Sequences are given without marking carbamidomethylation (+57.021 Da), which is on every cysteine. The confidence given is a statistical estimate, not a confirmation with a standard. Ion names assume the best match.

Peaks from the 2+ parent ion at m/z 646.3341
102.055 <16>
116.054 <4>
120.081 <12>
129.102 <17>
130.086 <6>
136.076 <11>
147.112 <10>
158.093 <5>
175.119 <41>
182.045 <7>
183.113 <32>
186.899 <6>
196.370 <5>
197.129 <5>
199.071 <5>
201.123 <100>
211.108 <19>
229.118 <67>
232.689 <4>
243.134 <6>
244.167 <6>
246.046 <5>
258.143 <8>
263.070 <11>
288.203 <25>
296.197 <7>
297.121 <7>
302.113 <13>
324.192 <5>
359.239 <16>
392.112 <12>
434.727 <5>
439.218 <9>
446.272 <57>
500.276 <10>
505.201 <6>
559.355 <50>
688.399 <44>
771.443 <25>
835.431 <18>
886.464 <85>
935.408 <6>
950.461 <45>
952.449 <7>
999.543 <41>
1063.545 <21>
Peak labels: a1 102.055, y1-NH3 158.093, y1 175.119, a2 201.123, b2-H2O 211.108, b2 229.118, int EL 243.134, int DM[+15.9949] 263.070, y2 288.203, b3-H2O 324.192, y3 359.239, int DM[+15.9949]E 392.112, b4-H2O 439.218, y4 446.272, y5 559.355, y6 688.399, y7 835.431, y8-CH4SO 886.464, y8 950.461, y9-CH4SO 999.543, y9 1063.545
Likeliest peptide: EVIDM[+15.9949]ELSALR
Certainty: 99%
PTMs: oxidation on M5
Elemental formula: C54H94N14O20S
Mass error: +3.6 ppm
Bond coverage: 9 of 10
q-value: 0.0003
Taxon: Homo sapiens
Order not shown by the fragments: E1-V2

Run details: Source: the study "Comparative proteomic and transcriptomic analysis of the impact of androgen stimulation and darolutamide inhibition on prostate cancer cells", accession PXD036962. The sample originates from Homo sapiens. Conditions of this sample: strain: VCaP; material: prostate cancer cell line. The sample was digested using trypsin. Setup: Q Exactive Plus, HCD.